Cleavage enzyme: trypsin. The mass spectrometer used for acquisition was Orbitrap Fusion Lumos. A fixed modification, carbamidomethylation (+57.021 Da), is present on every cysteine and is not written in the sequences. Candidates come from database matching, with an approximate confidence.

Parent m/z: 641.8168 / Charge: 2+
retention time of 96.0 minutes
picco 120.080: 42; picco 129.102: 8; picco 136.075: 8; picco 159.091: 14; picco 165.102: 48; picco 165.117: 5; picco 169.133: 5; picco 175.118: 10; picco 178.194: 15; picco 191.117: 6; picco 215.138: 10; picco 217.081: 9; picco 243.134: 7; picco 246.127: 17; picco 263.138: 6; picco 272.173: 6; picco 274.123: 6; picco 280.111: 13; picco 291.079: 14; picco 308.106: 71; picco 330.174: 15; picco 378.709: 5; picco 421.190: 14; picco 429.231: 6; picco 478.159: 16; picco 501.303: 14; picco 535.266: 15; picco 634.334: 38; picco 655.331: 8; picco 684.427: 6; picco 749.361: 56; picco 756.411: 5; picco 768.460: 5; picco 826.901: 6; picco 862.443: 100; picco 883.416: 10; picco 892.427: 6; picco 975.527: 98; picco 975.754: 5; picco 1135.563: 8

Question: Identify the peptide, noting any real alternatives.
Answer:
1. FCILDVCTVR	0.99

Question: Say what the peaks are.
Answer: 862.443 is y(7); 975.527 is y(8); 308.106 is b(2); 749.361 is y(6); 120.080 is Imm-F; 634.334 is y(5); 246.127 is int CI-28; 535.266 is y(4); 421.190 is b(3); 280.111 is a(2); 175.118 is y(1); 1135.563 is y(9); 274.123 is int CI

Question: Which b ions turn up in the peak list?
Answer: b2 and b3.

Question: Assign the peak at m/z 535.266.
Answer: What appears at m/z 535.266 is y(4), namely the last 4 residues (CTVR), charge 1+.

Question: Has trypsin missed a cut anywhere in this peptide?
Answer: None were missed.